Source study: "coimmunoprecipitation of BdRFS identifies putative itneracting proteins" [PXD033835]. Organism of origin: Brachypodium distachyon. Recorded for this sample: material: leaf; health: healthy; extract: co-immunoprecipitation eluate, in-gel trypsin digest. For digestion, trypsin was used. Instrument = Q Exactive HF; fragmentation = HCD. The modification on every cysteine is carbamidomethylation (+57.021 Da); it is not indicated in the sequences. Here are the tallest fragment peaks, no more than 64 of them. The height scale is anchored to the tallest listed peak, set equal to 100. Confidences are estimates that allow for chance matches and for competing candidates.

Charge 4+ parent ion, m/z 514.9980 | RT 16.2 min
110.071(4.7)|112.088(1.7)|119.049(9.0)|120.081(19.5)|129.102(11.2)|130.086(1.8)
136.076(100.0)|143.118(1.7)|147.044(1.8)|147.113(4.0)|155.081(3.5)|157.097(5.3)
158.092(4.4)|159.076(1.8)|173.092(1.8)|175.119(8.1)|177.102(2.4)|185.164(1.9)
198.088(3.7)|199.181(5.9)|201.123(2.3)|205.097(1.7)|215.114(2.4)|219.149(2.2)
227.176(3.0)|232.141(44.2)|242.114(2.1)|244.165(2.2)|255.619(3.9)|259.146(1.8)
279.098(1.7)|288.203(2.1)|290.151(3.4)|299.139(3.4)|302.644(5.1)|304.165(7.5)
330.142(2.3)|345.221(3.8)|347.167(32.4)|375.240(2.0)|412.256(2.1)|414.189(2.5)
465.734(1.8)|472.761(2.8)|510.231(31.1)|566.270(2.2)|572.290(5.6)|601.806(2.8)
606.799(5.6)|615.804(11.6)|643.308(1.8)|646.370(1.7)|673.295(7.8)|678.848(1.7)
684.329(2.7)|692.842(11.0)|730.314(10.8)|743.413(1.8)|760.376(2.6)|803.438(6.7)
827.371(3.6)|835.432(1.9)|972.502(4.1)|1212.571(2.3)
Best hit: VGFVFREHGNSPGYYDGR
Conf.: 99%
Competing matches: none close
Mods: none; Chemical formula: C93H129N27O27; Precursor error: +3.8 ppm; Intensity explained: 79%; Cleavages seen: 11 of 17; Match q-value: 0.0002; Source protein: Ribulose bisphosphate carboxylase small subunit, chloroplastic (LOC100845819, I1I3X4); Residues: 94-111; Observed mass: 2055.963 Da
Annotated peaks:
immonium H	110.07
immonium R-NH3	112.09
immonium F	120.08
a2	129.10
immonium Y	136.08
internal PG	155.08
b2	157.10
y1-NH3	158.09
y1	175.12
internal GF-CO	177.10
internal GF	205.10
y2-NH3	215.11
y2	232.14
internal SPG	242.11
y4++	255.62
internal YD	279.10
b3	304.17
y3-NH3	330.14
y3	347.17
y7++	414.19
y4	510.23
b10++	572.29
b11-H2O++	606.80
b11++	615.80
y5	673.30
b13-NH3++	684.33
b13++	692.84
y6	730.31
y7	827.37
b8	972.50